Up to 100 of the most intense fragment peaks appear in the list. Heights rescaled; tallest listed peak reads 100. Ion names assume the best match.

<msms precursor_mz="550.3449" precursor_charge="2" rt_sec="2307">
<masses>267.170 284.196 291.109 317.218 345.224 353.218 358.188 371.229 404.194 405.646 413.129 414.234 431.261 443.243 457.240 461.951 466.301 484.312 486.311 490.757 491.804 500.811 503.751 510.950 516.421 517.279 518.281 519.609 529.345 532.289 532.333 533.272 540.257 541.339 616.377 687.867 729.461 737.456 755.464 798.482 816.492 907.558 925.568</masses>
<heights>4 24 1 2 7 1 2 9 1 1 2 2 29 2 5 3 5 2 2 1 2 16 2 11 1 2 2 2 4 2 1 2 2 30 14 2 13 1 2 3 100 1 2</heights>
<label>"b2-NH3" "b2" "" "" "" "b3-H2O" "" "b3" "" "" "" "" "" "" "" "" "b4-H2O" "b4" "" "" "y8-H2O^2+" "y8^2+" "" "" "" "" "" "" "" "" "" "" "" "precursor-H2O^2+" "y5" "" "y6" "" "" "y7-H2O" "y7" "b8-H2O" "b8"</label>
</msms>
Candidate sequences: {"VK(prop)SLKIAER": "fair", "VK(prop)LSKIAER": "speculative"}
The peaks leave doubt about the order of one residue pair.
Neutral mass: 1098.675 Da

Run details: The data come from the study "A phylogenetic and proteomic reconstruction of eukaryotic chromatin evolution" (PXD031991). Nuclei isolation, acid (HCl or H2SO4) histone extraction, TCA precipitation; propionic anhydride derivatization, trypsin digestion, phenyl isocyanate derivatization; EASY-nLC 1000, 50 cm C18, 90 min gradient, Orbitrap Fusion Lumos, positive DDA with CID and HCD. The sample: organism: Acanthamoeba castellanii; extract: acid-extracted histones. Peptides were produced with trypsin as the protease. Data were collected with CID fragmentation on Orbitrap Fusion Lumos.